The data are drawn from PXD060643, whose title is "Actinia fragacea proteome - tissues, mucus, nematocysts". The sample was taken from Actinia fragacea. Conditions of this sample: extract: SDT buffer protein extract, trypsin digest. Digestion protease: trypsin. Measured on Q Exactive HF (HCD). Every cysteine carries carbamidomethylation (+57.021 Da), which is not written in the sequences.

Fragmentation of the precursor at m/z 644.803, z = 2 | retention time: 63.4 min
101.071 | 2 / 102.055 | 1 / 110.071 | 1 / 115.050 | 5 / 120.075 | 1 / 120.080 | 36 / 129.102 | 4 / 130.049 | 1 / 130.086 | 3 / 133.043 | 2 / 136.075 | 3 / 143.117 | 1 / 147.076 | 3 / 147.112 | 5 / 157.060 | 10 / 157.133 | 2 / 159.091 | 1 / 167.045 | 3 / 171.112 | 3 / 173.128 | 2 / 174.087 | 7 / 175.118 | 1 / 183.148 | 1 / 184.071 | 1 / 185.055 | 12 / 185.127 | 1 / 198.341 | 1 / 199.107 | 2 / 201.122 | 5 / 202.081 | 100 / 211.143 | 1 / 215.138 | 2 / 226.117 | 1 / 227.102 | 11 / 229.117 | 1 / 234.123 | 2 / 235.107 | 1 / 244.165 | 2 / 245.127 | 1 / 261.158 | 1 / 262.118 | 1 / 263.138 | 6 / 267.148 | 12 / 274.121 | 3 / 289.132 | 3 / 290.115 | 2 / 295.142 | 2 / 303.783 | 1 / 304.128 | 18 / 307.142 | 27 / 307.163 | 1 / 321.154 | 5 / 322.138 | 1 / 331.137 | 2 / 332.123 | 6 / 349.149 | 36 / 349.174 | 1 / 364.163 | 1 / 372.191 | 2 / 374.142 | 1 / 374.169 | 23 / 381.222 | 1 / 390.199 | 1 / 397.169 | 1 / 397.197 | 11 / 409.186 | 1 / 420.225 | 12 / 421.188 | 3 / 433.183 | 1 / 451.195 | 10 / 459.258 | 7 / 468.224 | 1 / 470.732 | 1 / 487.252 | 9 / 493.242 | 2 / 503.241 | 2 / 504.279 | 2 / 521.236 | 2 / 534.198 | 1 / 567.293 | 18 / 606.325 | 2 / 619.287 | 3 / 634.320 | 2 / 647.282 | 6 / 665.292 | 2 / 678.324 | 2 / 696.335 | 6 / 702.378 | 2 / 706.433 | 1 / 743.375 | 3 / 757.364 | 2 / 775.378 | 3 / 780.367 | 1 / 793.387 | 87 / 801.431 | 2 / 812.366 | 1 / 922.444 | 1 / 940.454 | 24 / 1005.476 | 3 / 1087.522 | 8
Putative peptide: SNFFPEFLCK [near certain, 99%]
Modifications: only the fixed ones
Calculated mass: 1287.5958 Da
Bonds covered: 8 of 9
From protein: Uncharacterized protein LOC116288607 (LOC116288607, A0A6P8HF99)
Position in protein: 330-339
Cleavage: one end was not made by the enzyme
Annotated peaks: 102.055 = imm(E); 120.080 = imm(F); 129.102 = y(1)-H2O; 130.086 = y(1)-NH3; 133.043 = imm(C(cam)); 147.112 = y(1); 174.087 = a(2); 184.071 = b(2)-H2O; 185.055 = b(2)-NH3; 199.107 = internal PE-CO; 202.081 = b(2); 227.102 = internal PE; 234.123 = internal NF-CO; 245.127 = internal FP; 261.158 = internal FL; 262.118 = internal NF; 267.148 = internal FF-CO; 274.121 = internal LC; 289.132 = y(2)-H2O; 290.115 = y(2)-NH3; 295.142 = internal FF; 307.142 = y(2); 321.154 = a(3); 331.137 = b(3)-H2O; 332.123 = b(3)-NH3; 349.149 = b(3); 372.191 = internal EFL-H2O; 374.169 = internal FPE; 390.199 = internal EFL; 397.197 = y(6)++; 409.186 = internal NFF; 420.225 = y(3); 421.188 = internal FLC; 470.732 = y(7)++; 487.252 = internal PEFL; 521.236 = internal FFPE; 567.293 = y(4); 647.282 = internal PEFLC; 678.324 = y(5)-H2O; 696.335 = y(5); 775.378 = y(6)-H2O; 793.387 = y(6); 922.444 = y(7)-H2O; 940.454 = y(7); 1087.522 = y(8)